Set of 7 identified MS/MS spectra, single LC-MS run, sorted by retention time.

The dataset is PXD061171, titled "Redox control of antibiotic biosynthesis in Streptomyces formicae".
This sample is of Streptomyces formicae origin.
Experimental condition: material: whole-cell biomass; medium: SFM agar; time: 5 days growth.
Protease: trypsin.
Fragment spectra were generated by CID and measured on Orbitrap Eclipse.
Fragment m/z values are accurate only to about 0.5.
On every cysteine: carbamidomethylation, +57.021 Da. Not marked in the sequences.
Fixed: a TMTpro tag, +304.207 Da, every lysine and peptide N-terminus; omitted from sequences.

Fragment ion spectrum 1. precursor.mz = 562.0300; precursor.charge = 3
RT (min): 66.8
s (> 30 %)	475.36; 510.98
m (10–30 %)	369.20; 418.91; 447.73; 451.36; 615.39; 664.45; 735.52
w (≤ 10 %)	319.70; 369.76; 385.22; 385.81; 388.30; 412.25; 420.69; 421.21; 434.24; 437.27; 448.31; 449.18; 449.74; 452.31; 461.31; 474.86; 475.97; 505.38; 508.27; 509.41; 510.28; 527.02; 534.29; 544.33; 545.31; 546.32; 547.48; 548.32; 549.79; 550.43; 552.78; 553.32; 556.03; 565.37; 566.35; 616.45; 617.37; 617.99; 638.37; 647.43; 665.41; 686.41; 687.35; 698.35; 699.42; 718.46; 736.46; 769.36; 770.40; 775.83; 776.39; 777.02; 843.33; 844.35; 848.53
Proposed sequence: VPHVVLAVNK, probability 0.99
Modified residues: only the fixed ones
Molecular formula: C66[13C]14H136N16[15N]4O18
Precursor mass error: -0.6 ppm
Cleavages seen: 7 of 9
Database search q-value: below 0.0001
Order not fixed by the main ion series: V1-H3
Ions assigned:
- b7 2+, 510.98
- b6 2+, 475.36
- b5 2+, 418.91
- y3, 664.45
- y1, 451.36
- b4 2+, 369.20
- y4, 735.52
- b9 2+, 617.37
- y5, 848.53
- y2, 565.37
- y1 iso1, 452.31
- y3 iso1, 665.41
- b3, 638.37
- y2 iso1, 566.35
- y4 iso1, 736.46

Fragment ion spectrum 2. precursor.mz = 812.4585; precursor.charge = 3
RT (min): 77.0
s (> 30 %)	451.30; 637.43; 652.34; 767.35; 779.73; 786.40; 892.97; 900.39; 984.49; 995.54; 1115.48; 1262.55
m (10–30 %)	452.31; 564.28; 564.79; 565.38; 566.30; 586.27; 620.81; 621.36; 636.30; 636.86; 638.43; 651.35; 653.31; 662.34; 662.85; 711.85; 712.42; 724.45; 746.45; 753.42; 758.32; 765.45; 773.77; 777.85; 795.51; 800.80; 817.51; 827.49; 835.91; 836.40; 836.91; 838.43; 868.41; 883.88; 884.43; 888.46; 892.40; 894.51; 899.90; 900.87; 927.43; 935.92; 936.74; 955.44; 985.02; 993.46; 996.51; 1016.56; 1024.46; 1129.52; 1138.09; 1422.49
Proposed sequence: LLADTDHGLTVTELSNK, probability 0.99
Modified residues: only the fixed ones
Molecular formula: C94[13C]14H181N23[15N]4O35
Precursor mass error: -1.1 ppm
Cleavages seen: 8 of 16
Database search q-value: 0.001
Protein match: Transcriptional regulator, IclR family (KY5_3078c, A0A291Q9A1)
Order not fixed by the main ion series: L1-G8, T10-V11
Ions assigned:
- y1, 451.30
- b14 2+, 892.97
- y3, 652.34
- b16-H2O 2+ or b16-NH3 2+, 984.49
- y6, 995.54
- b13 2+, 836.40
- y4, 765.45
- y2, 565.38
- b11-H2O 2+, 711.85
- y1 iso1, 452.31
- b10-H2O 2+, 662.34
- b15 2+, 935.92
- y6 iso1, 996.51
- b8 2+, 564.28
- y3 iso1, 653.31
- b9 2+, 620.81
- y2 iso1, 566.30
- y5, 894.51

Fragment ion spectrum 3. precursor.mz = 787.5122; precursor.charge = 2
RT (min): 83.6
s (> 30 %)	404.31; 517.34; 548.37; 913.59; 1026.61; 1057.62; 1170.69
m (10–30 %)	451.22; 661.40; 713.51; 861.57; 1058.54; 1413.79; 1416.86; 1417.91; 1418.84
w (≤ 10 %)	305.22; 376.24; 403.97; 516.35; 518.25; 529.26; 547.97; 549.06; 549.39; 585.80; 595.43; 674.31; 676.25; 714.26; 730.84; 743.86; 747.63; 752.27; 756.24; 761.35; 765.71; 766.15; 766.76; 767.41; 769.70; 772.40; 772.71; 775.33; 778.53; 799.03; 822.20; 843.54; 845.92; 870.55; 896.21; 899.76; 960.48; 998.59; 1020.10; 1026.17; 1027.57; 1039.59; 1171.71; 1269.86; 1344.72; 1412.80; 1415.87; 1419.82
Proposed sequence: VLPVAELPK, probability 0.99
Modified residues: only the fixed ones
Molecular formula: C62[13C]14H130N12[15N]4O18
Precursor mass error: -0.1 ppm
Cleavages seen: 7 of 8
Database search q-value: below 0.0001
Protein match: Acetyl-coenzyme A synthetase (acsA, A0A291QD06)
Order not fixed by the main ion series: A5-E6
Ions assigned:
- y2, 548.37
- y7, 1057.62
- b2, 517.34
- b7, 1026.61
- b1, 404.31
- y8, 1170.69
- b6, 913.59
- b4, 713.51
- y3, 661.40
- y5, 861.57
- y1, 451.22
- y7 iso1, 1058.54
- b7 iso1, 1027.57
- a1, 376.24
- p-H2O 2+, 778.53
- b2 iso1, 518.25
- y8 2+, 585.80
- y6, 960.48
- y8 iso1, 1171.71
- y4-H2O, 772.40
- a7, 998.59
- y7-H2O, 1039.59
- y5-H2O, 843.54

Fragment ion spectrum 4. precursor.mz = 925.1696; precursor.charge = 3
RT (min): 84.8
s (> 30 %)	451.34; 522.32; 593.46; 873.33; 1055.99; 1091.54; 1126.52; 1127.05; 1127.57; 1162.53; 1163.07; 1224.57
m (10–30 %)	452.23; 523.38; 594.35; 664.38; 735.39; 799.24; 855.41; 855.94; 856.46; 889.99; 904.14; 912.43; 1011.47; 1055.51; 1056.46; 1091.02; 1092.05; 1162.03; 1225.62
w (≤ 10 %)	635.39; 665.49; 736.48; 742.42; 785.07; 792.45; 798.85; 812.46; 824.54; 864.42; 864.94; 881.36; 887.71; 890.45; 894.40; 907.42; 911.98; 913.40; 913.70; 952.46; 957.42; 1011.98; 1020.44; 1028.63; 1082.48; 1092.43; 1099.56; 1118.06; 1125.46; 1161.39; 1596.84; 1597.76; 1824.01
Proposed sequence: SVSDETTTVSDGILLSEAAAAK, probability 0.90
Modified residues: only the fixed ones
Molecular formula: C106[13C]14H203N25[15N]4O44
Precursor mass error: -0.7 ppm
Cleavages seen: 12 of 21
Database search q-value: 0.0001
Protein match: Putative iron binding protein from the HesB_IscA_SufA family (KY5_2146c, A0A291Q6U9)
Order not fixed by the main ion series: S1-T8, S10-G12
Ions assigned:
- b20 2+, 1127.05
- b21 2+, 1162.53
- b19 2+, 1091.54
- y1, 451.34
- y2, 522.32
- y3, 593.46
- b9, 1224.57
- b18 2+, 1055.99
- b9 iso1, 1225.62
- b14 2+, 855.41
- y4, 664.38
- y5, 735.39
- b17-H2O 2+ or b17-NH3 2+, 1011.47
- y1 iso1, 452.23
- y3 iso1, 594.35
- b13 2+, 799.24
- b15 2+, 912.43
- y2 iso1, 523.38
- b12 2+, 742.42
- b13, 1596.84
- b13 iso1, 1597.76
- y4 iso1, 665.49
- y5 iso1, 736.48
- b8, 1125.46
- y6, 864.42
- b17 2+, 1020.44

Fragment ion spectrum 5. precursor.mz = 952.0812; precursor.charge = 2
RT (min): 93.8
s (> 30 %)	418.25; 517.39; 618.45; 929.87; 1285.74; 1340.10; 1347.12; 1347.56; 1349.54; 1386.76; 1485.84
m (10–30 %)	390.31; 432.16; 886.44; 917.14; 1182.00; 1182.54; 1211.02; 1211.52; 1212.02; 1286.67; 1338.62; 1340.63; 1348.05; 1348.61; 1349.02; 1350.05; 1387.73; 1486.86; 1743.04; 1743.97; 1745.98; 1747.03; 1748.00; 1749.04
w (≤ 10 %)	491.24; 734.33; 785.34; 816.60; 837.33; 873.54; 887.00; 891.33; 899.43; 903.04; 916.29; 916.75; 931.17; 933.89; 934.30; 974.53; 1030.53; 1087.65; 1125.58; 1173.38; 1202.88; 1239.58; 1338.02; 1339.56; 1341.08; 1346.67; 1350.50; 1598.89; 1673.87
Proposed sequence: IVTPTLTGSLLAGVTR, probability 0.99
Modified residues: only the fixed ones
Molecular formula: C79[13C]7H152N20[15N]2O25
Precursor mass error: +0.2 ppm
Cleavages seen: 6 of 15
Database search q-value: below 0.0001
Protein match: Branched-chain-amino-acid aminotransferase (KY5_5691, A0A291QG77)
Order not fixed by the main ion series: P4-L6, G8-A12, G13-R16
Ions assigned:
- y13, 1285.74
- y15, 1485.84
- y14, 1386.76
- b3, 618.45
- b1, 418.25
- b2, 517.39
- y13 iso1, 1286.67
- y15 iso1, 1486.86
- a1, 390.31
- y4, 432.16
- y14 iso1, 1387.73
- y9, 873.54
- y11 or b8, 1087.65
- y10, 974.53
- b7, 1030.53

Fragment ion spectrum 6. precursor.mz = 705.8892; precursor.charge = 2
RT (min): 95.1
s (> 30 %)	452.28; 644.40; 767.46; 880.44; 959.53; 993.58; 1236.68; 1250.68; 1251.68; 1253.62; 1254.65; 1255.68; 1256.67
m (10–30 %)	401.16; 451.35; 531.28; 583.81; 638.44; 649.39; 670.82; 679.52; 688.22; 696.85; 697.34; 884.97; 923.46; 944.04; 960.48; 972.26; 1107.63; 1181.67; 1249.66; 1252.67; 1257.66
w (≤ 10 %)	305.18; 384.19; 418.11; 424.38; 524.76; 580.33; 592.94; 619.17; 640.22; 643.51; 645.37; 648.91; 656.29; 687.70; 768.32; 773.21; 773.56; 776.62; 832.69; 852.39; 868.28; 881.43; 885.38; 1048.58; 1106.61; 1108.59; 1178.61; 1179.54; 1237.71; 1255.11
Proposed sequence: FWEILNER, probability 0.99
Modified residues: only the fixed ones
Molecular formula: C60[13C]7H100N14[15N]2O17
Precursor mass error: +0.7 ppm
Cleavages seen: 7 of 7
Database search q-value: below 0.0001
Protein match: Putative ABC transporter ATP-binding protein (KY5_3245c, A0A291Q9V4)
Order not fixed by the main ion series: none
Ions assigned:
- y7, 959.53
- y5, 644.40
- b3, 767.46
- b4, 880.44
- b1, 452.28
- b7, 1236.68
- b5, 993.58
- p-H2O 2+, 696.85
- b6, 1107.63
- y4, 531.28
- y3-NH3, 401.16
- y7 iso1, 960.48
- b2, 638.44
- y6, 773.56
- y5 iso1, 645.37
- a1, 424.38
- b7 iso1, 1237.71
- b3 iso1, 768.32
- y3, 418.11
- b4 iso1, 881.43
- b6 iso1, 1108.59

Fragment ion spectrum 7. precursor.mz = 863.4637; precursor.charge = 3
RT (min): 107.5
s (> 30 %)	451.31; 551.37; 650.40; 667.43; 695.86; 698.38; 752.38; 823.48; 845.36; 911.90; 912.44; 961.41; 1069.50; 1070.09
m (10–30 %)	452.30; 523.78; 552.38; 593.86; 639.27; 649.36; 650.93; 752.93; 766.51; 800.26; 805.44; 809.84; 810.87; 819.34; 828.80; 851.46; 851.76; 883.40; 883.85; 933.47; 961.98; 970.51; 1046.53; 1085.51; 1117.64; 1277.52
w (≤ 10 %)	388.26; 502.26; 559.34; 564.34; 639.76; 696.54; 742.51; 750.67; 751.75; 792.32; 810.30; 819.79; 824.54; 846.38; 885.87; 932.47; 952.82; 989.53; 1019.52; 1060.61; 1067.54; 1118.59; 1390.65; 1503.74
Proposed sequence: AVDVDEIACLIDFGVDTK, probability 0.99
Modified residues: only the fixed ones
Molecular formula: C102[13C]14H188N22[15N]4O37S
Precursor mass error: -0.3 ppm
Cleavages seen: 12 of 17
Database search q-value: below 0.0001
Protein match: Non-ribosomal peptide synthetase (KY5_0910, A0A291Q341)
Order not fixed by the main ion series: A1-E6
Ions assigned:
- b11 2+, 752.38
- y3, 667.43
- y5, 823.48
- b17 2+, 1069.50
- y1, 451.31
- y3-NH3, 650.40
- b10 2+, 695.86
- b15 2+, 961.41
- b14 2+, 911.90
- y2, 552.38
- b8, 1117.64
- b9 2+, 639.27
- y5-H2O, 805.44
- y7, 1085.51
- b13 2+, 883.40
- y4, 766.51
- y3-H2O, 649.36
- y12 2+, 828.80
- b6, 933.47
- b7, 1046.53
- b9, 1277.52
- b12 2+, 809.84
- y6, 970.51
- b7 2+, 523.78
- y5 iso1, 824.54
- b8 2+, 559.34
- b11, 1503.74
- b8 iso1, 1118.59
- b10, 1390.65
- b17-H2O 2+, 1060.61
- y7-H2O, 1067.54